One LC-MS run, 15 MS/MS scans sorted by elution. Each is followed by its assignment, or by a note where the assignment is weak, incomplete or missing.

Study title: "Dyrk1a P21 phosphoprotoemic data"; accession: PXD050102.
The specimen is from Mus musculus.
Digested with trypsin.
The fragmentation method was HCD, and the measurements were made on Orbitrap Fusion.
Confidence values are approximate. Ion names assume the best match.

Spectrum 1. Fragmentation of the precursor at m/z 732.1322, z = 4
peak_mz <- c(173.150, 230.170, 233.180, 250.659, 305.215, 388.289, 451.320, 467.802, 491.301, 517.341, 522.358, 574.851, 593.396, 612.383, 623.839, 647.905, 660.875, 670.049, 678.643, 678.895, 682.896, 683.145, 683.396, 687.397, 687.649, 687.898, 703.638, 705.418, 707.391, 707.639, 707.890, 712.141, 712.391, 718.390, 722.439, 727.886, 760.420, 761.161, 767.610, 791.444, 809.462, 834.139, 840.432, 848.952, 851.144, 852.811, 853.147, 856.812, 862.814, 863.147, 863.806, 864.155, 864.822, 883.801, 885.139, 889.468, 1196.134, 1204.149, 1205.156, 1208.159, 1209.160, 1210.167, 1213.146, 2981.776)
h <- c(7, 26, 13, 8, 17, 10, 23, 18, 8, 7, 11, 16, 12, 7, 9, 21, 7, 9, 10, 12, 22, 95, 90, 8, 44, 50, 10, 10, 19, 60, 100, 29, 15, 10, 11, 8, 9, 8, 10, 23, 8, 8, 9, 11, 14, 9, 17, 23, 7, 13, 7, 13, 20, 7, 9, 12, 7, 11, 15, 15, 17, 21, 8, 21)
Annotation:
451.320	y1
522.358	y2
593.396	y3
722.439	y4
840.432	y10²⁺
687.649	y13³⁺
623.839	b5²⁺
705.418	y4-NH3
612.383	y6-H3PO4²⁺
647.905	y7-H3PO4²⁺
848.952	y11-H3PO4²⁺
467.802	b3-H3PO4²⁺
517.341	b4-H3PO4²⁺
574.851	b5-H3PO4²⁺
660.875	b7-H3PO4²⁺
718.390	b8-H3PO4²⁺
707.639	p-H3PO4⁴⁺
305.215	intact tag
707.890	p-H3PO4⁴⁺ 13C
Interpretation: [TMTpro]-QK[TMTpro]S[Phospho]VDGDDAK[TMTpro]S[Phospho]EAAK[TMTpro]
Confidence: high
Mods: a TMTpro tag on the N-terminus, a TMTpro tag on K2, phosphorylation on S3, a TMTpro tag on K10, phosphorylation on S11 and a TMTpro tag on K15
Monoisotopic mass: 2924.5040 Da
Error: -1.5 ppm
Bonds covered: 6 of 14
Observed mass: 2924.500 Da

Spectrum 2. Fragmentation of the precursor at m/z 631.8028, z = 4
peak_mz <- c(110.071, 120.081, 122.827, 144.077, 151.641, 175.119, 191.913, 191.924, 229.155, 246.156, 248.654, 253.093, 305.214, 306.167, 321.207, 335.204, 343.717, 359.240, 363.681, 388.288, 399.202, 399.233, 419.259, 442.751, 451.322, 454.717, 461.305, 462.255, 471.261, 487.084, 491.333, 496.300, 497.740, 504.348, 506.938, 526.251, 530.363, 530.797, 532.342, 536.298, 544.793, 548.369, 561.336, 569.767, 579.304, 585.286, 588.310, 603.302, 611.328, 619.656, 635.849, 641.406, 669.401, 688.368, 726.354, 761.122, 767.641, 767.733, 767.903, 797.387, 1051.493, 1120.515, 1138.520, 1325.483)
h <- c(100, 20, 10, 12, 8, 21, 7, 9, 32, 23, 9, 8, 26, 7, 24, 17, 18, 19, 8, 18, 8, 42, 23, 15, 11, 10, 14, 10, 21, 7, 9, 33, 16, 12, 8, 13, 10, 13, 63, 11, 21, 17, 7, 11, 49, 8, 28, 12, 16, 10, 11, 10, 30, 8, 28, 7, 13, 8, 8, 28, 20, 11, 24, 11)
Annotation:
175.119	y1
246.156	y2
359.240	y3
496.300	y4
248.654	y4²⁺
611.328	y5
306.167	y5²⁺
726.354	y6
363.681	y6²⁺
797.387	y7
399.202	y7²⁺
419.259	b1
532.342	b2
669.401	b3
335.204	b3²⁺
399.233	b4²⁺
442.751	b5²⁺
471.261	b6²⁺
544.793	b7²⁺
588.310	b8²⁺
688.368	b10²⁺
454.717	y8-NH3²⁺
497.740	y9-H3PO4²⁺
1051.493	y10-H3PO4
526.251	y10-H3PO4²⁺
1138.520	y11-H3PO4
569.767	y11-H3PO4²⁺
462.255	b6-H2O²⁺
579.304	b8-H2O²⁺
635.849	b9-H2O²⁺
504.348	a2
641.406	a3
253.093	internal-DH
110.071	immonium H
120.081	immonium F
305.214	intact tag
Interpretation: [TMTpro]-NLHQSGFSLSGS[Phospho]QADDHIAR
Confidence: high
Mods: a TMTpro tag on the N-terminus and phosphorylation on S12
Monoisotopic mass: 2523.1828 Da
Error: -0.3 ppm
Bonds covered: 16 of 19
Observed mass: 2523.182 Da

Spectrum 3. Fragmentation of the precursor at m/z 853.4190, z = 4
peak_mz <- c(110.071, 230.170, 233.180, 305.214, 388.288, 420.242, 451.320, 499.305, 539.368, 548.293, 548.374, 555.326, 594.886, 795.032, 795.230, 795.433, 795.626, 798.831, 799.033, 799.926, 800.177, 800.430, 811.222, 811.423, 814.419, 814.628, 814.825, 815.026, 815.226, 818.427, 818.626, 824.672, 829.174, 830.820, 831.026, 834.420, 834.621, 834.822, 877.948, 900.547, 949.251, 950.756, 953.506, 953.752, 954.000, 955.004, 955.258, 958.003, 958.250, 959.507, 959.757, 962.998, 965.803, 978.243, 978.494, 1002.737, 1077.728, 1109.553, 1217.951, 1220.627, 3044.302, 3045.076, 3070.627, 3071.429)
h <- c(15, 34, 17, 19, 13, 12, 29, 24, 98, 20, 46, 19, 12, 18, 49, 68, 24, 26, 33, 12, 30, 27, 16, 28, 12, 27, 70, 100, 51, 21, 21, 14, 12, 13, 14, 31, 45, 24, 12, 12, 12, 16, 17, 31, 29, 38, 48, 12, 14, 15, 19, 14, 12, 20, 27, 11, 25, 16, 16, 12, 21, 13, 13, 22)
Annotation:
451.320	y1
548.374	y2
548.293	y7²⁺
1109.553	y14²⁺
420.242	b1
877.948	b9²⁺
962.998	b11²⁺
900.547	y6-H3PO4
499.305	y7-H3PO4²⁺
954.000	b11-H2O²⁺
110.071	immonium H
305.214	intact tag
Interpretation: [TMTpro]-DHQEESYK[TMTpro]EIGHSS[Phospho]PPSVS[Phospho]PK[TMTpro]
Confidence: medium
Alternative assignments: [TMTpro]-DHQEESYK[TMTpro]EIGHS[Phospho]SPPSVS[Phospho]PK[TMTpro] [very low]; [TMTpro]-DHQEESYK[TMTpro]EIGHSS[Phospho]PPS[Phospho]VSPK[TMTpro] [very low]
Observed mass: 3409.647 Da

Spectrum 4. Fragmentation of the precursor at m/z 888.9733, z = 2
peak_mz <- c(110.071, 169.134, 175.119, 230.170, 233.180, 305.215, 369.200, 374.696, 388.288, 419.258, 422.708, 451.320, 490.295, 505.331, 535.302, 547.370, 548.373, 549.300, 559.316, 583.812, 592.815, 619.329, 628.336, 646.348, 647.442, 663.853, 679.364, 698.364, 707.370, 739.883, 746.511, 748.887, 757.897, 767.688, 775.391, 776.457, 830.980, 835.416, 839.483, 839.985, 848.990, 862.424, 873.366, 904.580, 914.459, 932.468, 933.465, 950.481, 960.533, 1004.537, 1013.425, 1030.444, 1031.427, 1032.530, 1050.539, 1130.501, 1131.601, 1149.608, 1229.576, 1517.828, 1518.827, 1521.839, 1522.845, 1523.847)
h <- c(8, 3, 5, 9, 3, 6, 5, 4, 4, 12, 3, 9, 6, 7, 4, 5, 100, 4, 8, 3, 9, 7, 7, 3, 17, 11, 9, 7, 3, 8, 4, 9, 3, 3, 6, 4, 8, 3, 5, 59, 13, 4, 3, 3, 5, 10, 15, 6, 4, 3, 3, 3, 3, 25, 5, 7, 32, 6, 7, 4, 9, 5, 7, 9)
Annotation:
451.320	y1
548.373	y2
647.442	y3
746.511	y4
904.580	y6
419.258	b1
490.295	b2
873.366	b5
1130.501	b8
1229.576	b9
559.316	b3-H3PO4
646.348	b4-H3PO4
775.391	b5-H3PO4
862.424	b6-H3PO4
933.465	b7-H3PO4
1013.425	b7-H2O
1032.530	b8-H3PO4
1131.601	b9-H3PO4
839.985	p-H3PO4²⁺
305.215	intact tag
Interpretation: [TMTpro]-NAS[Phospho]SESAVVPK[TMTpro]
Confidence: fairly high
Alternative assignments: [TMTpro]-NASS[Phospho]ESAVVPK[TMTpro] [very low]
Mods: a TMTpro tag on the N-terminus, phosphorylation on S3 and a TMTpro tag on K11
Monoisotopic mass: 1775.9316 Da
Error: +0.3 ppm
Bonds covered: 7 of 10
Observed mass: 1775.932 Da

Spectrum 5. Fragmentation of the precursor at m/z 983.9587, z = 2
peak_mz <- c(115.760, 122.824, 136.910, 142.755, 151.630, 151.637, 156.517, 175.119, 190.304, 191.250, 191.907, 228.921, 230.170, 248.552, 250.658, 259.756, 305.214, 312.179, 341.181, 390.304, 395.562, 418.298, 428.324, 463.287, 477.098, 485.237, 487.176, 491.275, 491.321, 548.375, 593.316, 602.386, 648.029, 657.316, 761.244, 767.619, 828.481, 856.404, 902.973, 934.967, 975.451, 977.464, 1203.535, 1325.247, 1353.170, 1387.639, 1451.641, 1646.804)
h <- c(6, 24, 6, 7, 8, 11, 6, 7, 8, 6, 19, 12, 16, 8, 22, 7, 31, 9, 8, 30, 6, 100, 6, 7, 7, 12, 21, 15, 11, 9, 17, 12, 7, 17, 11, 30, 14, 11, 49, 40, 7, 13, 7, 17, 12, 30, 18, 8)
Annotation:
175.119	y1
312.179	y2
657.316	y5
418.298	b1
602.386	b3
828.481	b5
593.316	y5-CH4SO
1451.641	y13-H3PO4
390.304	a1
934.967	p-H3PO4²⁺
975.451	p-NH3²⁺
305.214	intact tag
Interpretation: [TMTpro]-LPSPEPSMS[Phospho]PTM[Oxidation]HR
Confidence: medium
Alternative assignments: [TMTpro]-LPSPEPS[Phospho]MSPTM[Oxidation]HR [very low]
Observed mass: 1965.903 Da

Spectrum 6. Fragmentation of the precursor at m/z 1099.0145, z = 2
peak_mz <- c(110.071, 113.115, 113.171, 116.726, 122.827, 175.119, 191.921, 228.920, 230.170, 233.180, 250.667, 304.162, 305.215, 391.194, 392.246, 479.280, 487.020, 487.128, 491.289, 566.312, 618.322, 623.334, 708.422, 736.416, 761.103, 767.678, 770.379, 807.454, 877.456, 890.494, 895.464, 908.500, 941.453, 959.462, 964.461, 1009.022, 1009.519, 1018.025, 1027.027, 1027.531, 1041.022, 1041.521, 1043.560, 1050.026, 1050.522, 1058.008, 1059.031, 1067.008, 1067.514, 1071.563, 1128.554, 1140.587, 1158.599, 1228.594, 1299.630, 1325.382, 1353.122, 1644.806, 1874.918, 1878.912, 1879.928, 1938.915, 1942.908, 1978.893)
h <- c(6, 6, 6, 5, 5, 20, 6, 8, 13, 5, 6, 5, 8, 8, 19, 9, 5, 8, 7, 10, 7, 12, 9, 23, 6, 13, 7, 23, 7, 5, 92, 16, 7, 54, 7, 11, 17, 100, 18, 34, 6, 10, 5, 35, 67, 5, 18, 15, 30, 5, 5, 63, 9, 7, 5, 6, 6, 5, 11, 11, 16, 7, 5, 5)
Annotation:
175.119	y1
304.162	y2
391.194	y3
618.322	y6
959.462	y9
392.246	b1
479.280	b2
566.312	b3
623.334	b4
736.416	b5
807.454	b6
908.500	b7
1071.563	b8
895.464	y9-CH4SO
941.453	y9-H2O
890.494	b7-H2O
1140.587	b9-H3PO4
708.422	a5
1050.026	p-H3PO4²⁺
1067.008	p-CH4SO²⁺
305.215	intact tag
1050.522	p-H3PO4²⁺ 13C
1067.514	p-CH4SO²⁺ 13C
Interpretation: [TMTpro]-SSSGLATYS[Phospho]PPM[Oxidation]GAVSER
Confidence: high
Mods: a TMTpro tag on the N-terminus, phosphorylation on S9 and oxidation on M12
Monoisotopic mass: 2196.0095 Da
Error: +2.3 ppm
Bonds covered: 13 of 17
Observed mass: 2196.014 Da

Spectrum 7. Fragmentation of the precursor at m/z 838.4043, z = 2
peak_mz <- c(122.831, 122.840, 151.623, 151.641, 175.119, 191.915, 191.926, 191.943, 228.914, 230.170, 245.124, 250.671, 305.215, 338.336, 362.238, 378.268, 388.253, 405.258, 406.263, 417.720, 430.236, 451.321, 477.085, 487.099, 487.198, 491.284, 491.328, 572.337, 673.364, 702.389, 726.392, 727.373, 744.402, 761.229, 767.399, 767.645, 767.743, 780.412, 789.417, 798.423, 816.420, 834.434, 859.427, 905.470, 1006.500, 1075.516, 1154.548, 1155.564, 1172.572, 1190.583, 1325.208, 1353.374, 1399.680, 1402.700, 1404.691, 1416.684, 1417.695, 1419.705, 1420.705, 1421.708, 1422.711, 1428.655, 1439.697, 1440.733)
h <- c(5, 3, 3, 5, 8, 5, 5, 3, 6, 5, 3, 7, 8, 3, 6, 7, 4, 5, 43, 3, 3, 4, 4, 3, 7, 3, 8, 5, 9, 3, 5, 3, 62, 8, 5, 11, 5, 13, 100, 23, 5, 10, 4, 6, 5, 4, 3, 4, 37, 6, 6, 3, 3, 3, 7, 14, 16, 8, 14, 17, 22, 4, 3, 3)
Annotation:
175.119	y1
673.364	y6
744.402	y7
859.427	y8
1006.500	y9
406.263	b1
245.124	y2-NH3
726.392	y7-H2O
727.373	y7-NH3
1075.516	y10-H3PO4
1172.572	y11-H3PO4
572.337	b3-H3PO4
834.434	b5-H3PO4
905.470	b6-H3PO4
378.268	a1
789.417	p-H3PO4²⁺
305.215	intact tag
Interpretation: [TMTpro]-TPS[Phospho]FDAPNSLSR
Confidence: high
Mods: a TMTpro tag on the N-terminus and phosphorylation on S3
Monoisotopic mass: 1674.7939 Da
Error: +0.1 ppm
Bonds covered: 6 of 11
Observed mass: 1674.794 Da

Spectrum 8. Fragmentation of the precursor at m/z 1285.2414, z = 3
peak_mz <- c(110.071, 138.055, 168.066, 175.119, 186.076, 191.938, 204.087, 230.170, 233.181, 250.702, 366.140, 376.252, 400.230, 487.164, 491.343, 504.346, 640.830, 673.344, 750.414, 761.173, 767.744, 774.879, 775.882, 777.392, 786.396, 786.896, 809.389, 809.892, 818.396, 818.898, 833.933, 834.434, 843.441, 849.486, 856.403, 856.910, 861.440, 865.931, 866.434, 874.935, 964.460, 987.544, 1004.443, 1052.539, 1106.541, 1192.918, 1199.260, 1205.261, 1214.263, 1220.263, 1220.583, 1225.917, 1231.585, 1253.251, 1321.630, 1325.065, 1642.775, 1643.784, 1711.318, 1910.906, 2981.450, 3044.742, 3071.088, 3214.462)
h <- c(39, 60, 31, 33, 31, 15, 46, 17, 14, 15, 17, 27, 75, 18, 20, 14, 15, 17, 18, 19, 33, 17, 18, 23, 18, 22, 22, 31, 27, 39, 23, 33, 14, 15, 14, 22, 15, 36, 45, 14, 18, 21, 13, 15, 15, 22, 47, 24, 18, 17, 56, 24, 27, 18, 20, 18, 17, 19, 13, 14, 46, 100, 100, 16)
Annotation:
175.119	y1
400.230	y3
376.252	b1
750.414	b4
849.486	b5
774.879	b11²⁺
818.396	b12²⁺
874.935	b13²⁺
673.344	y6-H3PO4
964.460	y8-H3PO4
1106.541	y10-H3PO4
1321.630	y13-H3PO4
1642.775	y16-H3PO4
1004.443	y19-H3PO4²⁺
987.544	b7-CH4SO
809.389	b12-H2O²⁺
865.931	b13-H2O²⁺
110.071	immonium H
809.892	b12-H2O²⁺ 13C
818.898	b12²⁺ 13C
866.434	b13-H2O²⁺ 13C
1643.784	y16-H3PO4 13C
Interpretation: [TMTpro]-AM[Oxidation]VQVSDQTMHSIPTS[Phospho]PSHGSAAAYQGFS[Phospho]PQR
Confidence: medium
Alternative assignments: [TMTpro]-AM[Oxidation]VQVSDQTMHSIPT[Phospho]SPSHGSAAAYQGFS[Phospho]PQR [very low]
Observed mass: 3852.702 Da

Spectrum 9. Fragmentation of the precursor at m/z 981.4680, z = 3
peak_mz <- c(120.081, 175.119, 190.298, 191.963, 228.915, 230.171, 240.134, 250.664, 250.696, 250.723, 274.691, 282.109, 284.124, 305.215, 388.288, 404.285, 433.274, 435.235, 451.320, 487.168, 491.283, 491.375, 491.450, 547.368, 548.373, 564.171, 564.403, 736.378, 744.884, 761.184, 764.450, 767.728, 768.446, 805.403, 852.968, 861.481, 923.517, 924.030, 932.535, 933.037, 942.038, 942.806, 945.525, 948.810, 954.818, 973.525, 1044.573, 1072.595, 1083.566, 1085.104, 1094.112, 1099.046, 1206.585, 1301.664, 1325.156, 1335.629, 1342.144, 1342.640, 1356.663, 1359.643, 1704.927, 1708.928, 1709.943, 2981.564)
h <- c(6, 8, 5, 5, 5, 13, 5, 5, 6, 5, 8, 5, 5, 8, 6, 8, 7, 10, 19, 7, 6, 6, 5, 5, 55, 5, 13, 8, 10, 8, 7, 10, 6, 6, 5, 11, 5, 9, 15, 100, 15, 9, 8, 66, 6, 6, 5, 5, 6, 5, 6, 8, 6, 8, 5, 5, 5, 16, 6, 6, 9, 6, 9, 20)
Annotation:
175.119	y1
435.235	y3
433.274	b1
736.378	b4
1083.566	b7
1356.663	b10
744.884	y13-H3PO4²⁺
1206.585	y22-H3PO4²⁺
805.403	b5-H2O
948.810	p-H3PO4³⁺
120.081	immonium F
305.215	intact tag
Interpretation: [TMTpro]-QSESSFITGDINSSAS[Phospho]LNREPYR
Confidence: very low
Alternative assignments: [TMTpro]-QSESSFITGDINSS[Phospho]ASLNREPYR [very low]; [TMTpro]-QSESSFITGDINS[Phospho]SASLNREPYR [very low]
Observed mass: 2941.382 Da

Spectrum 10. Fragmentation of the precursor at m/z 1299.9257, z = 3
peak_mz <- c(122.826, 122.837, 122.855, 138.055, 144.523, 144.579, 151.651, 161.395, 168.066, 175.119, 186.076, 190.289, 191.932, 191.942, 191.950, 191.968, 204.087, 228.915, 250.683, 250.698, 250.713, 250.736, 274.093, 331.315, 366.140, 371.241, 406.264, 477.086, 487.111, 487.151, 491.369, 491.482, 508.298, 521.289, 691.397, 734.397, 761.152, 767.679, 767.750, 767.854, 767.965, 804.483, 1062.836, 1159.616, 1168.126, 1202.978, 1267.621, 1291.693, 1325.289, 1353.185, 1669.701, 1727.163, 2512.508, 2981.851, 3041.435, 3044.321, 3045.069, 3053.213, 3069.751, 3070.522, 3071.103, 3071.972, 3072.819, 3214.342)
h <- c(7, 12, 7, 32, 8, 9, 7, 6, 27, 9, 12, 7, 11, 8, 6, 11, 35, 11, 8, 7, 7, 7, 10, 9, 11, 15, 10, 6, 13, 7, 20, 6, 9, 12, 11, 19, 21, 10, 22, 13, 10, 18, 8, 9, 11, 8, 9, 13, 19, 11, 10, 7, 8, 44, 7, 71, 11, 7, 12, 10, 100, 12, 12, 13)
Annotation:
175.119	y1
371.241	y3
508.298	y4
734.397	y6
406.264	b1
521.289	b2
691.397	b4
804.483	b5
Interpretation: [TMTpro]-TDIGLPHC[Carbamidomethyl]GY[Phospho]SM[Oxidation]GASSDADLEADTVLSPEHPVR
Confidence: very low
Alternative assignments: [TMTpro]-TDIGLPHC[Carbamidomethyl]GYSM[Oxidation]GASSDADLEADTVLS[Phospho]PEHPVR [very low]; [TMTpro]-TDIGLPHC[Carbamidomethyl]GYS[Phospho]M[Oxidation]GASSDADLEADTVLSPEHPVR [very low]; [TMTpro]-TDIGLPHC[Carbamidomethyl]GYSM[Oxidation]GASS[Phospho]DADLEADTVLSPEHPVR [very low]
Observed mass: 3896.755 Da

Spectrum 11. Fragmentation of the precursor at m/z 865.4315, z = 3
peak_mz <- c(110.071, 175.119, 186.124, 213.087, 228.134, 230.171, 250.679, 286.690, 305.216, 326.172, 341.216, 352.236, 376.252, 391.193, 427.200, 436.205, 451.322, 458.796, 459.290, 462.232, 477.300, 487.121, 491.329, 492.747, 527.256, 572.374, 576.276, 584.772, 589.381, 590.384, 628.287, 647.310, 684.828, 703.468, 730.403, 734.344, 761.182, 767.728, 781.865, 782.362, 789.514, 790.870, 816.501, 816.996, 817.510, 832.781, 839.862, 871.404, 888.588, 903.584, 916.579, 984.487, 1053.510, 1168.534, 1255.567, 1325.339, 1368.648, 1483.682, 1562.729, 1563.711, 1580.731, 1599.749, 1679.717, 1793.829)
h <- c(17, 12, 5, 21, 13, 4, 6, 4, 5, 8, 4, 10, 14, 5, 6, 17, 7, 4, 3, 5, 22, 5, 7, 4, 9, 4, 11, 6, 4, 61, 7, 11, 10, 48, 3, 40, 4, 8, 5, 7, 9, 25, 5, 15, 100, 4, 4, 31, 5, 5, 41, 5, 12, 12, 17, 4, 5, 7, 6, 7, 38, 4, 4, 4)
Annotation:
175.119	y1
391.193	y3
462.232	y4
576.276	y5
647.310	y6
734.344	y7
871.404	y8
436.205	y8²⁺
984.487	y9
492.747	y9²⁺
839.862	y15²⁺
376.252	b1
477.300	b2
590.384	b3
703.468	b4
817.510	b5
916.579	b6
427.200	y8-H2O²⁺
1053.510	y10-H3PO4
527.256	y10-H3PO4²⁺
1168.534	y11-H3PO4
584.772	y11-H3PO4²⁺
1255.567	y12-H3PO4
628.287	y12-H3PO4²⁺
1368.648	y13-H3PO4
684.828	y13-H3PO4²⁺
1483.682	y14-H3PO4
1580.731	y15-H3PO4
790.870	y15-H3PO4²⁺
1793.829	y17-H3PO4
459.290	b2-H2O
572.374	b3-H2O
789.514	a5
888.588	a6
832.781	p-H3PO4³⁺
213.087	internal-PD
228.134	internal-LN
326.172	internal-PDL
341.216	internal-LLN
110.071	immonium H
305.216	intact tag
Interpretation: [TMTpro]-ATLLNVPDLSDS[Phospho]IHSANASER
Confidence: high
Mods: a TMTpro tag on the N-terminus and phosphorylation on S12
Monoisotopic mass: 2593.2710 Da
Error: +0.7 ppm
Bonds covered: 14 of 20
Observed mass: 2593.273 Da

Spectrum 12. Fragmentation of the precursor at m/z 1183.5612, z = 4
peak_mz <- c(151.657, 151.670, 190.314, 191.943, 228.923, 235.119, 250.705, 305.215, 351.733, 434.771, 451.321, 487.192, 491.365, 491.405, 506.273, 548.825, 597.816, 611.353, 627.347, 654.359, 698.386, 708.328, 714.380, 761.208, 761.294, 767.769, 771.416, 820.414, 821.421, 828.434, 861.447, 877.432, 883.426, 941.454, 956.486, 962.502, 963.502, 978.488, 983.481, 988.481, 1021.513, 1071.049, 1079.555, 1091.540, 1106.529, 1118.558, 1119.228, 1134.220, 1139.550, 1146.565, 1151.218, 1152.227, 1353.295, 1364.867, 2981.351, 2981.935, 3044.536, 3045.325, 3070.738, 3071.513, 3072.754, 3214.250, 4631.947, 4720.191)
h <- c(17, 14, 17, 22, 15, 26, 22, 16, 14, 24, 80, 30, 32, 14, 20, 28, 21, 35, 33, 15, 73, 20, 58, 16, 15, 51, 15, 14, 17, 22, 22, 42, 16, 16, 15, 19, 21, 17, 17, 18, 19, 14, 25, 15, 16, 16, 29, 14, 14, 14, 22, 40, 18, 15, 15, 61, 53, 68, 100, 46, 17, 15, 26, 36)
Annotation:
451.321	y1
611.353	y2
698.386	y3
861.447	y4
962.502	y5
1091.540	y6
351.733	b3²⁺
597.816	b7²⁺
654.359	b8²⁺
877.432	b12²⁺
941.454	b13²⁺
883.426	b21³⁺
988.481	b24³⁺
434.771	b5-H3PO4²⁺
548.825	b7-H3PO4²⁺
828.434	b12-H3PO4²⁺
1079.555	b17-H3PO4²⁺
506.273	internal-PHSAI
305.215	intact tag
963.502	y5 13C
Interpretation: [TMTpro]-IRQPS[Phospho]IDLTDDDQTSSVPHSAISDIM[Oxidation]SSDQETYSC[Carbamidomethyl]K[TMTpro]
Confidence: fairly high
Mods: a TMTpro tag on the N-terminus, phosphorylation on S5, oxidation on M26, carbamidomethylation on C35 and a TMTpro tag on K36
Monoisotopic mass: 4730.1862 Da
Error: +6.2 ppm
Bonds covered: 13 of 35
Observed mass: 4730.216 Da

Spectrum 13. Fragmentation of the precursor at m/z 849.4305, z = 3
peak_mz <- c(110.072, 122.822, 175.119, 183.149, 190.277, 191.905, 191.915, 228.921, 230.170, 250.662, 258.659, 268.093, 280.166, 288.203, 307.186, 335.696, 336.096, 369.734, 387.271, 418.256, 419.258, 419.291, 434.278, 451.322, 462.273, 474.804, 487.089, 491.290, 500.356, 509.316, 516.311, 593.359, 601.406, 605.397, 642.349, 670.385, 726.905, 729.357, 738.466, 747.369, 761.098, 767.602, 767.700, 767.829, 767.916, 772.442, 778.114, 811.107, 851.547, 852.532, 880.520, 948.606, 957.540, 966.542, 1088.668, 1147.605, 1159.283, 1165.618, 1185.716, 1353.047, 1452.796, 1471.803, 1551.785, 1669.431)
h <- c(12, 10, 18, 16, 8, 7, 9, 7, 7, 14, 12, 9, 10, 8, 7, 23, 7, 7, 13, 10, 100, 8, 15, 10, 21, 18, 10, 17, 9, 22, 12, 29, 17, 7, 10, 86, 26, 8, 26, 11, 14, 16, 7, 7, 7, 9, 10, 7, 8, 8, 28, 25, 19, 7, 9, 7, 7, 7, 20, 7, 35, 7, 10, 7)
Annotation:
175.119	y1
288.203	y2
387.271	y3
500.356	y4
601.406	y5
738.466	y6
369.734	y6²⁺
851.547	y7
948.606	y8
474.804	y8²⁺
642.349	y11²⁺
419.258	b1
516.311	b2
670.385	b4
880.520	b6
509.316	y9-H3PO4²⁺
1088.668	y10-H3PO4
1185.716	y11-H3PO4
593.359	y11-H3PO4²⁺
1165.618	b9-H3PO4
852.532	a6
336.096	internal-PAS[Phospho]
462.273	internal-PPGPI
110.072	immonium H
Interpretation: [TMTpro]-NPPGPISS[Phospho]EPAS[Phospho]PLHTIVIR
Confidence: low
Alternative assignments: [TMTpro]-NPPGPIS[Phospho]SEPAS[Phospho]PLHTIVIR [very low]
Observed mass: 2545.270 Da

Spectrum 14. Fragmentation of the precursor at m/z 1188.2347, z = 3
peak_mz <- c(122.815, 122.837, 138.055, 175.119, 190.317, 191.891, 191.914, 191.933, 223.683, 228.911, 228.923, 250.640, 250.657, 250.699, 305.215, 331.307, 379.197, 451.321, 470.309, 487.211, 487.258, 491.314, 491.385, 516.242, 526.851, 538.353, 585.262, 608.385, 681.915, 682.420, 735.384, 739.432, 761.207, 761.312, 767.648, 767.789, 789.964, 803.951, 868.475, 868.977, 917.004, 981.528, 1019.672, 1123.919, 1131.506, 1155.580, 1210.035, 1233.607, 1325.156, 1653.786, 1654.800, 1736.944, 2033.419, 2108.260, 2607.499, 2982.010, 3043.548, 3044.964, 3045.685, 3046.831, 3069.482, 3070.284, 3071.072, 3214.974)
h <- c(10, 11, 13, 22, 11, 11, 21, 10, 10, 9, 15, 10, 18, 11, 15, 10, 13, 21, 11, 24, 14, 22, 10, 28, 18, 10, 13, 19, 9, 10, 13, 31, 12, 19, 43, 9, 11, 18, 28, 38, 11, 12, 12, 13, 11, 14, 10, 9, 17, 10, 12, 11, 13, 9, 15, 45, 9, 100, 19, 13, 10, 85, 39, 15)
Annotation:
175.119	y1
516.242	y4
470.309	b3²⁺
526.851	b4²⁺
608.385	b5²⁺
681.915	b6²⁺
739.432	b7²⁺
803.951	b8²⁺
868.475	b9²⁺
917.004	b10²⁺
981.528	b11²⁺
585.262	y5-H3PO4
1155.580	p-H3PO4³⁺
305.215	intact tag
682.420	b6²⁺ 13C
868.977	b9²⁺ 13C
Interpretation: [TMTpro]-K[TMTpro]TTLYFDEEPELEMESLTDS[Phospho]PEDR
Confidence: fairly high
Mods: a TMTpro tag on the N-terminus, a TMTpro tag on K1 and phosphorylation on S20
Monoisotopic mass: 3561.6607 Da
Error: +6.1 ppm
Bonds covered: 11 of 23
Observed mass: 3561.682 Da

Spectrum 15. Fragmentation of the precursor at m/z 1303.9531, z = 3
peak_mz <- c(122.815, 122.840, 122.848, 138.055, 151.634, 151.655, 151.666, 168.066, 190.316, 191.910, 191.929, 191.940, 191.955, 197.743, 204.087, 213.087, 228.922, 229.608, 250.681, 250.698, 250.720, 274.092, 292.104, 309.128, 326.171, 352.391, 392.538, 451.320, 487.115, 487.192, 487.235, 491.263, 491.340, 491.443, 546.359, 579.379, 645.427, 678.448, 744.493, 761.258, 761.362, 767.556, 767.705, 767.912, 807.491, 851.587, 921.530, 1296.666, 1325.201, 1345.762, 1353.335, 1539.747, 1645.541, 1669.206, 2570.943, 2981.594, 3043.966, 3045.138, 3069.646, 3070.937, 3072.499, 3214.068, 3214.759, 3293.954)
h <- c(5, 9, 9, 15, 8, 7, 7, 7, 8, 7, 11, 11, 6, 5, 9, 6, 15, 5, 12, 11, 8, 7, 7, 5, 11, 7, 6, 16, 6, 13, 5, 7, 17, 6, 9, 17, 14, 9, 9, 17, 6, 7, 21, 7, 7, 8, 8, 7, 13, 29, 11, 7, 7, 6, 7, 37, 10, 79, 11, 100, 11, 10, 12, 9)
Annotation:
451.320	y1
579.379	y2
678.448	y3
807.491	y4
921.530	y5
1345.762	y9
546.359	b2
645.427	b3
744.493	b4
Interpretation: [TMTpro]-LQVVS[Phospho]ES[Phospho]EEEGGADEEEALVPDIVNEVQK[TMTpro]
Confidence: fairly high
Mods: a TMTpro tag on the N-terminus, phosphorylation on S5, phosphorylation on S7 and a TMTpro tag on K29
Monoisotopic mass: 3908.8354 Da
Error: +0.5 ppm
Bonds covered: 9 of 28
Observed mass: 3908.837 Da